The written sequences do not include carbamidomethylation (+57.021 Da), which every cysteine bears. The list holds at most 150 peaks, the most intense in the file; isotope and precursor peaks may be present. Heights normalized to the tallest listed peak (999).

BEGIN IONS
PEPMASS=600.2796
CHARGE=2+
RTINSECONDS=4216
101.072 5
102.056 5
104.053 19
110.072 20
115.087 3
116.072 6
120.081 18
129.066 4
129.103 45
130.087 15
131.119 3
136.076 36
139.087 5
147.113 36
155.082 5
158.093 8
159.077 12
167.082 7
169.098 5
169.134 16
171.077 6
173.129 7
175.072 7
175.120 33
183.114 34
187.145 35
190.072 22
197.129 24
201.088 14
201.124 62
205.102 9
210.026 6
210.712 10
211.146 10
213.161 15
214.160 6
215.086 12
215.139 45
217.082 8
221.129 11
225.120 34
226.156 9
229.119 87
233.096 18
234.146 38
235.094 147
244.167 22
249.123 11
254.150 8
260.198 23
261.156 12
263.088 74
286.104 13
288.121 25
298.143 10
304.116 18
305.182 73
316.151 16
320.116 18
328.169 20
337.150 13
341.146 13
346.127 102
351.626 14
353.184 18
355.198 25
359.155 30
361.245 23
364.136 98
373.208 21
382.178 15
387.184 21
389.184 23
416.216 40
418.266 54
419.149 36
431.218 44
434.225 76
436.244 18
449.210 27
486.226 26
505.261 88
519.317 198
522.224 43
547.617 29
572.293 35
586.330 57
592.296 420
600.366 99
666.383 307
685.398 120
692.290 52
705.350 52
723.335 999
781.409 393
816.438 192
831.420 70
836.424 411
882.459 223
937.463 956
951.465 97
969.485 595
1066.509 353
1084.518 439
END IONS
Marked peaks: 147.113 [y1] | 234.146 [y2] | 305.182 [y3] | 434.225 [y4] | 505.261 [y5] | 592.296 [y6] | 723.335 [y7] | 836.424 [y8] | 937.463 [y9] | 263.088 [b2] | 364.136 [b3] | 129.103 [y1-H2O] | 130.087 [y1-NH3] | 416.216 [y4-H2O] | 346.127 [b3-H2O] | 235.094 [a2] | 159.077 [SA internal] | 187.145 [TI-CO internal] | 197.129 [TI-H2O internal] | 201.088 [AE internal] | 205.102 [MT-CO internal] | 215.086 [MT-H2O internal] | 215.139 [TI internal] | 233.096 [MT internal] | 288.121 [SAE internal] | 359.155 [SAEA internal] | 102.056 [imm E] | 104.053 [imm M]
Candidates:
#1 MMTIMSAEASK - 99%
PTMs: none; Explained intensity: 47%; Source protein: Small ribosomal subunit protein eS1 (BN1205_022930, B9PGG2); Location: 168-178; Taxon: Toxoplasma gondii; Observed mass: 1198.545 Da

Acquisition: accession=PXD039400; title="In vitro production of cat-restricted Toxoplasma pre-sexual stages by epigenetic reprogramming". Species in the dataset: Homo sapiens and Toxoplasma gondii RH. Digestion protease: trypsin. The instrument was Q Exactive HF.